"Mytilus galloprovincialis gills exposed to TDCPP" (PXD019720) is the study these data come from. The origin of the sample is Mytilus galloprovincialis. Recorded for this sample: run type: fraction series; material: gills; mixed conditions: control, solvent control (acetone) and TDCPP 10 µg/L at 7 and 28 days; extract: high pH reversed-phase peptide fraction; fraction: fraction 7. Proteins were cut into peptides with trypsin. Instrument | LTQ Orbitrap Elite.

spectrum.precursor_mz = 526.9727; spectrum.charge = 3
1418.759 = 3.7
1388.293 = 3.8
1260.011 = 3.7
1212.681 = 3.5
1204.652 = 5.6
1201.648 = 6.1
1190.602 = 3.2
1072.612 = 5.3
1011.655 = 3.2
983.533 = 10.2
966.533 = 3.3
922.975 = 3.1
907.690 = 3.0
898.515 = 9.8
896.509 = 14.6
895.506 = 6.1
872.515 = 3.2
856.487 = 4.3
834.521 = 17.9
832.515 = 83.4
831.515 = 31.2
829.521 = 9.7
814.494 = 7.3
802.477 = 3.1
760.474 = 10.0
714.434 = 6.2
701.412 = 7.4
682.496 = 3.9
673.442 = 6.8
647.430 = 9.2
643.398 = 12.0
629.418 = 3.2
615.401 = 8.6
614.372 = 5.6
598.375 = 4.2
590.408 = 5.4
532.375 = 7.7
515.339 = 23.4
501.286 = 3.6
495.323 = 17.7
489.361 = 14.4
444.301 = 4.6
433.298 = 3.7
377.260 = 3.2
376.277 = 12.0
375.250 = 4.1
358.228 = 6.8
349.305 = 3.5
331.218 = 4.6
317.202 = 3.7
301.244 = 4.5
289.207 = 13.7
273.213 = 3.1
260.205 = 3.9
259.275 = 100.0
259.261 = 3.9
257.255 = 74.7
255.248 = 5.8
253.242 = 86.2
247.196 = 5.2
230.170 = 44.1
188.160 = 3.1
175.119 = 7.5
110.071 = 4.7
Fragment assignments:
175.119,y1
532.375,y2
331.218,b1
444.301,b2
515.339,b3
643.398,b4
714.434,b5
701.412,y4-NH3
872.515,y6-CH4SO
983.533,b8-CH4SO
615.401,a4
230.170,tag ion
What it could be:
- (tmt)-TIAQAM(ox)ADK(tmt)R [90%]
PTMs: a TMT 6/10/11-plex tag on the N-terminus, oxidation on M6 and a TMT 6/10/11-plex tag on K9
Molecular formula: C61[13C]8H121N17[15N]2O20S
Theoretical neutral mass: 1577.8965 Da
Explained intensity: 17%
Backbone bonds with an ion: 7 of 9
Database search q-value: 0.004
Source protein: Arachidonate 5-lipoxygenase (MGAL_10B062342, A0A8B6CA31)
Organism: Mytilus galloprovincialis
Observed mass: 1577.896 Da